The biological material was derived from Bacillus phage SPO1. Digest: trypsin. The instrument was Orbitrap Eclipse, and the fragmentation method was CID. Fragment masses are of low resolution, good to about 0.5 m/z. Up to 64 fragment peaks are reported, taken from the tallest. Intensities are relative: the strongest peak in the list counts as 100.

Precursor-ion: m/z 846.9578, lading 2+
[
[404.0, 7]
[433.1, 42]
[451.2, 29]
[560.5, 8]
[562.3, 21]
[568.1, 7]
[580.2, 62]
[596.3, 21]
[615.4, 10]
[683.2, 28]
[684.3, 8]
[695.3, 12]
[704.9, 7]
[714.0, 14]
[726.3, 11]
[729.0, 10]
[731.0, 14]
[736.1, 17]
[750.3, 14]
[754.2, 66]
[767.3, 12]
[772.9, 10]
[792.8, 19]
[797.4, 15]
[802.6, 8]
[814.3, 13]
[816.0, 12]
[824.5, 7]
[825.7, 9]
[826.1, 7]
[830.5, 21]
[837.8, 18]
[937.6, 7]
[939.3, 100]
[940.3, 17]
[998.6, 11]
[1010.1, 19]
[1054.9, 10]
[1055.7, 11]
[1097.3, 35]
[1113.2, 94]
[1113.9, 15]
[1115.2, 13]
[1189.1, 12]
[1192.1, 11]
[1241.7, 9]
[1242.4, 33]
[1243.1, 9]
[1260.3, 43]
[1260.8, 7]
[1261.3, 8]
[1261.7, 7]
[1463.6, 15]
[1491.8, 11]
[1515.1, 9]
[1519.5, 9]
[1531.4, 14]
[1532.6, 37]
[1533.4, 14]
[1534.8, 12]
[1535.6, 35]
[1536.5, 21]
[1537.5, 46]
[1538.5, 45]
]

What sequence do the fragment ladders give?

Precursor m/z = 846.9578, charge = 2+, neutral mass = 1691.901 Da.

y ladder (C-terminus first), start = water + proton (19.018):
y1 451.2: +432.2 = K(+304.21)
y2 580.2: +129.0 = E
y3 695.3: +115.1 = D
y5 939.3: +244.0 = possibly D + E, or F + P, or L/I + M, or M(+15.99) + P
y6 1010.1: +70.8 = A
y7 1097.3: +87.2 = S
y8 1260.3: +163.0 = Y
Between the last y ion and the whole peptide (MH+): 432.6 = Q with the terminal +304.21

b series from the N-terminal end, starting value H+ (1.007):
b1 433.1: +432.1 = Q with the terminal +304.21
b2 596.3: +163.2 = Y
b3 683.2: +86.9 = S
b4 754.2: +71.0 = A
b6 998.6: +244.4 = possibly D + E, or F + P, or L/I + M, or M(+15.99) + P
b7 1113.2: +114.6 = D
b8 1242.4: +129.2 = E
From the end of the b ladder to the whole peptide (MH+, less water): 432.5 = K(+304.21)

The steps fix [TMTpro]-QYSA(244.4 Da)DEK[TMTpro], where a mass stands for residues that they leave open.

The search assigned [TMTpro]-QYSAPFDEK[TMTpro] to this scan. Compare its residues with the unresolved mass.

Gap 244.4 -> PF (244.121)
Peptide mass: 1691.902 Da (calculated).

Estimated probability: 99%
Peak annotations:
ion	m/z
y5	939.3
b7	1113.2
b4	754.2
y2	580.2
y8	1260.3
b1	433.1
y7	1097.3
b8	1242.4
y1	451.2
b3	683.2
b2	596.3
y6	1010.1
parent-H2O^2	837.8
y5 13C	940.3
y3	695.3
b6	998.6
a4	726.3
b3 13C	684.3
a2	568.1